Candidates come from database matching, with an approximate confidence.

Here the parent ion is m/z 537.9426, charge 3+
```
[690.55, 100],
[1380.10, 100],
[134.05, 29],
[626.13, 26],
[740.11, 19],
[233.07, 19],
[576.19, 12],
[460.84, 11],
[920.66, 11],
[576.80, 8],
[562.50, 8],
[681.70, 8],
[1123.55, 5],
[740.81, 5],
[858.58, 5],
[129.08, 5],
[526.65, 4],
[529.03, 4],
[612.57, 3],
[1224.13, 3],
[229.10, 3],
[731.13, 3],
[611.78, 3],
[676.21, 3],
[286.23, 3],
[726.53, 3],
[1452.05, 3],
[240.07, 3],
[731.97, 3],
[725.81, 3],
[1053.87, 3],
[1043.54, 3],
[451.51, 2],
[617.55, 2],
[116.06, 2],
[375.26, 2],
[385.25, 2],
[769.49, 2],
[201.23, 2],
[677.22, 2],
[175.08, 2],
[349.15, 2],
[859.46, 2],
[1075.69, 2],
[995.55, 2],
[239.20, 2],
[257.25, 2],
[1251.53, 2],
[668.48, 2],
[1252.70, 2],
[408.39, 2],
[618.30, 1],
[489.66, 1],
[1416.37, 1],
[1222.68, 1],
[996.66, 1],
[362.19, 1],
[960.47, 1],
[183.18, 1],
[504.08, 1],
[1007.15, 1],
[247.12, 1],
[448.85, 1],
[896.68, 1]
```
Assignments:
- 134.05: y1 +D
- 233.07: y2 +V
- 129.08: b2++ +KQ
- 858.58: b7
- 995.55: b8 +H
- 526.65: b9++ +G
- 576.19: b10++ +V
- 626.13: b11++ +V
- 1380.10: b12 +E
- 690.55: b12++
- 460.84: b12+++
- 740.11: b13++ +V
- 116.06: y1-H2O
- 240.07: b2-NH3
- 731.13: b13-H2O++
- 229.10: a2
- 859.46: b7 isotope
- 996.66: b8 isotope
Suggested sequence: KQYTSIHHGVVEVD
Assignment confidence: confident
Close rivals: none close
Precursor mass error: +0.4 ppm; Protein match: Amyloid-beta precursor protein (APP, P05067); Position in protein: 726-739; Taxon: Homo sapiens; Specificity: one end was not made by the enzyme

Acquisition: Species of origin: Homo sapiens. Conditions of this sample: material: recombinant APP751 protein, in vitro kinase reaction; treatment: LRRK2 wild-type full-length kinase assay; extract: in-gel digest (SDS-PAGE). Peptides were produced with trypsin as the protease. Instrument = Orbitrap Fusion. Expect fragment mass errors of up to 0.5 m/z.